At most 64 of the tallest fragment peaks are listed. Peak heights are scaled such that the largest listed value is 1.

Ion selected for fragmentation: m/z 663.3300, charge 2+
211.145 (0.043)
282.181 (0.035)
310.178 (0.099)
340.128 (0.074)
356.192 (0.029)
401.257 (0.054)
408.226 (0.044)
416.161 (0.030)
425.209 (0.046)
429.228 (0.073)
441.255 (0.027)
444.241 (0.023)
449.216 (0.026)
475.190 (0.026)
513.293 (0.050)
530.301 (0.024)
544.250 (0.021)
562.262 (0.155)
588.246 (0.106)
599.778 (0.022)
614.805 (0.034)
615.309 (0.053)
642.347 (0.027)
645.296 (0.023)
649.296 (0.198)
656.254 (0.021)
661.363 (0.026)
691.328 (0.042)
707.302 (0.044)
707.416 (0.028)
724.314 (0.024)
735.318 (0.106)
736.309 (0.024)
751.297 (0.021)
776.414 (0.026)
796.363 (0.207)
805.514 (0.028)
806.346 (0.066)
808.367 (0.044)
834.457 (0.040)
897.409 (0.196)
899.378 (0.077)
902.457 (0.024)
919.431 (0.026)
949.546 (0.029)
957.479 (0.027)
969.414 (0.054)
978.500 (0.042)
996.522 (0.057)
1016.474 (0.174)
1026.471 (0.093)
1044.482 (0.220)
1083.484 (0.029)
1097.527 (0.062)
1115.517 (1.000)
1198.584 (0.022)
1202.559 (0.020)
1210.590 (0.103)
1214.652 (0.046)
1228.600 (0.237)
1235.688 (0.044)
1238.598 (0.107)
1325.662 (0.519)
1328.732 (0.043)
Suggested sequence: PLAFTFSHDYK (99%)
Modified residues: none
Calculated monoisotopic mass: 1324.6452 Da
Mass error: +0.2 ppm
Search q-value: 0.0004
Protein's organism: Homo sapiens
Specificity: one end was not made by the enzyme
Order taken from the database: Y10-K11
Matched peaks:
b2 211.145
b3 282.181
y2 310.178
int(SHD) 340.128
y3 425.209
y7(2+) 449.216
b5 530.301
y4-H2O 544.250
y4 562.262
y10(2+) 614.805
y5 649.296
y6 796.363
y7 897.409
b9 1016.474
y8-H2O 1026.471
y8 1044.482
y9 1115.517
y10-H2O 1210.590
y10 1228.600
parent 1325.662

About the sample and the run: The sample was prepared from Homo sapiens. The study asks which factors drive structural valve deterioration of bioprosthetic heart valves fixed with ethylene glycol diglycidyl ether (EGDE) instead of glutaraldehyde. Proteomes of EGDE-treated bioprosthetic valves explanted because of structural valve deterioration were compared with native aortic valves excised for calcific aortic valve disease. Digestion of the proteins employed trypsin. The instrument used was maXis.